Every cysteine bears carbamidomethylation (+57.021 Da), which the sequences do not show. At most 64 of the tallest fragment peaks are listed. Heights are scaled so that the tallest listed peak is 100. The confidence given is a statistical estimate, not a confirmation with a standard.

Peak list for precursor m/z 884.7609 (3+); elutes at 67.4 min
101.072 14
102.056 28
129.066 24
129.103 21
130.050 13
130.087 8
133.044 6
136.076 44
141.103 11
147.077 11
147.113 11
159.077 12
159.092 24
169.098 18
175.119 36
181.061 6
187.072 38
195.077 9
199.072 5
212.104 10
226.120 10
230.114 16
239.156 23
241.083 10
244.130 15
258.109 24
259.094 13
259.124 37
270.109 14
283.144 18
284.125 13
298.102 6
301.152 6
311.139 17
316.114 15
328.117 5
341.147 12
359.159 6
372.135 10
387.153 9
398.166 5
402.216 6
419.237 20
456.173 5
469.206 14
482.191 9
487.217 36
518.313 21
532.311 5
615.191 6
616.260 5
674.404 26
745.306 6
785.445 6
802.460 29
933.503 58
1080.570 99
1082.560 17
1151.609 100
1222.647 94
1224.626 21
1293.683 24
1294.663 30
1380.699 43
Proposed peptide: CPNMEILYCAGNNITQLQLSANK
Est. probability: 0.60
Could also be: none in contention
Peak assignments: imm Q at 101.072, imm E at 102.056, y1-H2O+ at 129.103, y1-NH3+ at 130.087, a1+ at 133.044, imm Y at 136.076, y1+ at 147.113, y2-NH3+ at 244.130, b3+ at 372.135, y5+ at 532.311, b5-NH3+ at 615.191, b6+ at 745.306
Apparently also in the isolation window: AGEESAAAFMQGVVMIR, 2+, precursor 883.93. Ions: b2+ at 129.066, y1+ at 175.119, b3+ at 258.109, b4+ at 387.153, y4+ at 518.313, b7+ at 616.260, y6+ at 674.404, y7+ at 802.460, y8+ at 933.503, y9+ at 1080.570, y10+ at 1151.609, y11+ at 1222.647, y12+ at 1293.683

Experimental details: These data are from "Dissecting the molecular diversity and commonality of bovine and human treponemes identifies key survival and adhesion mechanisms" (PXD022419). The sample: material: cell pellet. Peptides were generated by digestion with trypsin. MS/MS acquired on Q Exactive.